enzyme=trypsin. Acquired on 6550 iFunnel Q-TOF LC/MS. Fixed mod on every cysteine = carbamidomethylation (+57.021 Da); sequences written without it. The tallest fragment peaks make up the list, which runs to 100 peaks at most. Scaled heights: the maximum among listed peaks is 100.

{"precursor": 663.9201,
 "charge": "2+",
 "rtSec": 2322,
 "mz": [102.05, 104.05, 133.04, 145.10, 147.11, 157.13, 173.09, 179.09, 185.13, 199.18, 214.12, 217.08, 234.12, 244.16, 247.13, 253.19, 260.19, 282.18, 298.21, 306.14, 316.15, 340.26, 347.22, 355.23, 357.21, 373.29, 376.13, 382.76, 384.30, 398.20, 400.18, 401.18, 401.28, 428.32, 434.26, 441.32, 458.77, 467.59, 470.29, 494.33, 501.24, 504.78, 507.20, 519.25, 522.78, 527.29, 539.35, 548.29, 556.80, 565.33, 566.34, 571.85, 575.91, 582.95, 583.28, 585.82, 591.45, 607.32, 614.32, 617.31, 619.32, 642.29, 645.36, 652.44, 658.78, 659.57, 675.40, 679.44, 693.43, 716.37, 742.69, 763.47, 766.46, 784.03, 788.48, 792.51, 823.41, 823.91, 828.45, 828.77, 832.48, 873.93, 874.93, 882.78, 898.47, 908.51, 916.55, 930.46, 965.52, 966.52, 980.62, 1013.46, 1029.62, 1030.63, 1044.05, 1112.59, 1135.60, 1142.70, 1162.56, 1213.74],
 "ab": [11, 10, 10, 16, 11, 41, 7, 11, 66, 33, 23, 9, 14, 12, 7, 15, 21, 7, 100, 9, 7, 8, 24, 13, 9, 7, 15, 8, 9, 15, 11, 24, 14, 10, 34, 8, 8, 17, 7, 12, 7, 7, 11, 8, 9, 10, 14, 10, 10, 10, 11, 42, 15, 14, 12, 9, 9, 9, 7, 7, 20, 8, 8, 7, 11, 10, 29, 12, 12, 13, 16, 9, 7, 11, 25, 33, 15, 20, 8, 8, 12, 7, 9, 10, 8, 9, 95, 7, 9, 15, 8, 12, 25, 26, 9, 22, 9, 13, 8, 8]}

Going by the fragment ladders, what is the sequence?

Converting the precursor at m/z 663.9201 (2+) to neutral mass gives 1325.826 Da.

y series, read from the C-terminus, starting from water plus a proton (19.018):
y1 147.11: +128.09 = K
y2 260.19: +113.08 = L/I
y3 347.22: +87.03 = S
y4 434.26: +87.04 = S
y6 675.40: +241.14 = perhaps L/I + Q (order unknown)
y7 788.48: +113.08 = L/I
y8 916.55: +128.07 = Q
y9 1029.62: +113.07 = L/I
y10 1142.70: +113.08 = L/I
y11 1213.74: +71.04 = A
Difference between MH+ and the last y ion: 113.09 = L/I

The b ladder begins at 1.007 (a proton) and is read from the N-terminus:
b2 185.13: +184.12 = perhaps A + L/I (order unknown)
b3 298.21: +113.08 = L/I
b5 539.35: +241.14 = perhaps L/I + Q (order unknown)
b6 652.44: +113.09 = L/I
b(n) 980.62: +328.18 = a gap, left open
From: last b ion; to: whole peptide (MH+ - H2O); difference: 328.20 = a gap, left open

Combined: LALLQL<gap 241.14>SSLK. These steps give only the mass of each gap. Leu and Ile weigh the same, so both are written L.

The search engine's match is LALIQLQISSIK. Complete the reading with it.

241.14 Da is QI, whose residues add up to 241.143.
The peptide's calculated mass is 1325.828 Da.

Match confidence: 99%
Assignments:
147.11 y1+
260.19 y2+
347.22 y3+
434.26 y4+
675.40 y6+
788.48 y7+
916.55 y8+
458.77 y8++
1029.62 y9+
1142.70 y10+
571.85 y10++
1213.74 y11+
185.13 b2+
298.21 b3+
539.35 b5+
652.44 b6+
980.62 b9+
763.47 b7-NH3+
157.13 a2+
355.23 int(LIQ)
1030.63 y9+ 13C